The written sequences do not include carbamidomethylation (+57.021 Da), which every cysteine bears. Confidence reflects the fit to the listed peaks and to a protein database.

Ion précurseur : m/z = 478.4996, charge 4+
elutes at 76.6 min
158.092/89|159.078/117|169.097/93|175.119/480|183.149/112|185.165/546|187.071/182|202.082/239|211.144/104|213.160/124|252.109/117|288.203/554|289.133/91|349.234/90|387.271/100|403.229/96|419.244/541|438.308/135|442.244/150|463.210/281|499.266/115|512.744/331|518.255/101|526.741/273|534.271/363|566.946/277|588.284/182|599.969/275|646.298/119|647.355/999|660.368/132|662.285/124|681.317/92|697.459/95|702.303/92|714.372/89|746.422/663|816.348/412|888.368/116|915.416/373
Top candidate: LVERDTAEGGHVLDLMR
Certainty: 0.99
Next best: none found
Calculated monoisotopic mass: 1909.9680 Da
Precursor error: +0.7 ppm
Share of listed intensity explained: 55%
Bonds covered: 10 of 16
Protein match: Chromosome partition protein Smc (smc, Q5LNH7)
Location: 502-518
Species: Ruegeria pomeroyi
Precursor neutral mass: 1909.969 Da
Residues whose order the peaks leave open: E3-T6, A7-E8, L15-M16
Ion assignments:
158.092/89 "y1-NH3"|159.078/117 "internal EG-CO"|169.097/93 "?"|175.119/480 "y1"|183.149/112 "?"|185.165/546 "a2"|187.071/182 "internal EG"|202.082/239 "?"|211.144/104 "?"|213.160/124 "b2"|252.109/117 "internal GGH"|288.203/554 "?"|289.133/91 "y2-NH3"|349.234/90 "?"|387.271/100 "?"|403.229/96 "?"|419.244/541 "y3"|438.308/135 "?"|442.244/150 "y7^2"|463.210/281 "?"|499.266/115 "y9^2"|512.744/331 "?"|518.255/101 "?"|526.741/273 "?"|534.271/363 "y4"|566.946/277 "y15^3"|588.284/182 "?"|599.969/275 "y16^3"|646.298/119 "?"|647.355/999 "y5"|660.368/132 "?"|662.285/124 "?"|681.317/92 "?"|697.459/95 "?"|702.303/92 "?"|714.372/89 "b6"|746.422/663 "y6"|816.348/412 "?"|888.368/116 "?"|915.416/373 "?"

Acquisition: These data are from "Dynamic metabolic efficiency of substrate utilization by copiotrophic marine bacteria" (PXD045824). The study covers Alteromonas macleodii and Ruegeria pomeroyi DSS-3. The sample: strain: DSS-3; material: cells; medium: glucose + acetate. Cleaved with trypsin. The instrument used was Orbitrap Fusion.